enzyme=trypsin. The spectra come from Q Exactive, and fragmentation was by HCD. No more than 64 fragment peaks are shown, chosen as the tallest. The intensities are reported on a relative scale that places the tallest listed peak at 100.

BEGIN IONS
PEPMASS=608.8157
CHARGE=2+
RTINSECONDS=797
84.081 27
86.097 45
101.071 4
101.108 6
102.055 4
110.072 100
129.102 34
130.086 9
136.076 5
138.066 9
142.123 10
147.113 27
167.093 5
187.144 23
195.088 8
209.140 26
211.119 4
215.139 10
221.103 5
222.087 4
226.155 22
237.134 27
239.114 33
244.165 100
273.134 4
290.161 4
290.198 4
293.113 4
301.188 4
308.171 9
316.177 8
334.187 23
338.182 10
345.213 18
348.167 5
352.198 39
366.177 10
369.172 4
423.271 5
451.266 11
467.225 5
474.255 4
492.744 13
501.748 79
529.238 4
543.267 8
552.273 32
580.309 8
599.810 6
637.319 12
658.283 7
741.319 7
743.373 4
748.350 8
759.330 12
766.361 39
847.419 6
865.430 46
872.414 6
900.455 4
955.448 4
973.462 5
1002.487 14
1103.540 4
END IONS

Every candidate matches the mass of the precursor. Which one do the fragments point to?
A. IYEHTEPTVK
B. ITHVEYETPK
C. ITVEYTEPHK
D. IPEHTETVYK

Option: B; peptide: ITHVEYETPK. b and y ions matched in the spectrum: 3 for A, 18 for B, 6 for C and 3 for D.

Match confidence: secure, 99%
Interpreted peaks: 84.081 = immonium K-NH3, 86.097 = immonium L/I, 101.108 = immonium K, 102.055 = immonium E, 110.072 = immonium H, 129.102 = y1-H2O, 130.086 = y1-NH3, 136.076 = immonium Y, 147.113 = y1, 187.144 = a2, 209.140 = int HV-CO, 211.119 = int TH-CO, 215.139 = b2, 221.103 = int TH-H2O, 226.155 = y2-H2O, 237.134 = int HV, 239.114 = int TH, 244.165 = y2, 293.113 = int EY, 334.187 = b3-H2O, 338.182 = int THV, 345.213 = y3, 348.167 = int HVE-H2O, 352.198 = b3, 366.177 = int HVE, 423.271 = a4, 451.266 = b4, 467.225 = int THVE, 474.255 = y4, 492.744 = y8-H2O++, 501.748 = y8++, 529.238 = int HVEY, 543.267 = y9-H2O++, 552.273 = y9++, 580.309 = b5, 599.810 = precursor-H2O++, 637.319 = y5, 743.373 = b6, 748.350 = y6-H2O, 766.361 = y6, 847.419 = y7-H2O, 865.430 = y7, 872.414 = b7, 955.448 = b8-H2O, 973.462 = b8, 1002.487 = y8, 1103.540 = y9